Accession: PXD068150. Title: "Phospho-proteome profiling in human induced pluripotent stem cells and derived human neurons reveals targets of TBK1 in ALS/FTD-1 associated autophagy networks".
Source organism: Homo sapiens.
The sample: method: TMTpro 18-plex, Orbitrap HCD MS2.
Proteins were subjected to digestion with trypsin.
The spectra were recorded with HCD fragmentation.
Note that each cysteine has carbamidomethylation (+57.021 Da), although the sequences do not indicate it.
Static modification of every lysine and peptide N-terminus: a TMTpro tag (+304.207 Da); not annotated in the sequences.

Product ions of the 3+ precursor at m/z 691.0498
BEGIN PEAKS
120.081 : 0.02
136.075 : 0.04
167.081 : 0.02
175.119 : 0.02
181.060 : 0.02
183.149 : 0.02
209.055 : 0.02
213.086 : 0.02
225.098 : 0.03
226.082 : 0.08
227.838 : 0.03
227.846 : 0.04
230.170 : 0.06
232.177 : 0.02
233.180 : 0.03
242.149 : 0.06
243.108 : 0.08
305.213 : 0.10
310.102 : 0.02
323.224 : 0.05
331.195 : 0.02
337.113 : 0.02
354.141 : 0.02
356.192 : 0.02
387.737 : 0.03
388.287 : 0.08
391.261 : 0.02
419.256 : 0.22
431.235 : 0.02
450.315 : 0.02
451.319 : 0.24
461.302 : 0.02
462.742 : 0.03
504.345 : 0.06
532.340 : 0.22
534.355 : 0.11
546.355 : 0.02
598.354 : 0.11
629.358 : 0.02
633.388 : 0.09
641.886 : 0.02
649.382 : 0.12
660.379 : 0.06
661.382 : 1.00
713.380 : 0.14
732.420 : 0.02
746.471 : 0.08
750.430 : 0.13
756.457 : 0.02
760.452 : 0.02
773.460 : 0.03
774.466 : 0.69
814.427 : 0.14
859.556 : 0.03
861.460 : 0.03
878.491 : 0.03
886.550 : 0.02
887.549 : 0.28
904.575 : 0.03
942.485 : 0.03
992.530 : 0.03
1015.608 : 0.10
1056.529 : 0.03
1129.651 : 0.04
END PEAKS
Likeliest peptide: NLEILQNQTDM[Oxidation]K
Posterior probability: 0.99
Elemental formula: C76[13C]14H153N19[15N]4O29S
Theoretical neutral mass: 2070.1276 Da
Precursor error: -0.0 ppm
Intensity explained: 80%
Bond coverage: 11 of 11
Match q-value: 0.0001
Taxon: Homo sapiens
Neutral mass: 2070.128 Da
Stretches of unproven order: none
What each peak is: LQ internal = 242.15; QN internal = 243.11; whole tag = 305.21; LQN internal = 356.19; a1 = 391.26; b1 = 419.26; y1 = 451.32; y5-18^2 = 462.74; a2 = 504.35; b2 = 532.34; y2-64 = 534.36; y2 = 598.35; a3 = 633.39; y3-64 = 649.38; b3 = 661.38; y3 = 713.38; a4 = 746.47; y4-64 = 750.43; b4-18 = 756.46; b4 = 774.47; y4 = 814.43; a5 = 859.56; y5-64 = 878.49; b5 = 887.55; y5 = 942.49; y6-64 = 992.53; b6 = 1015.61; y6 = 1056.53; b7 = 1129.65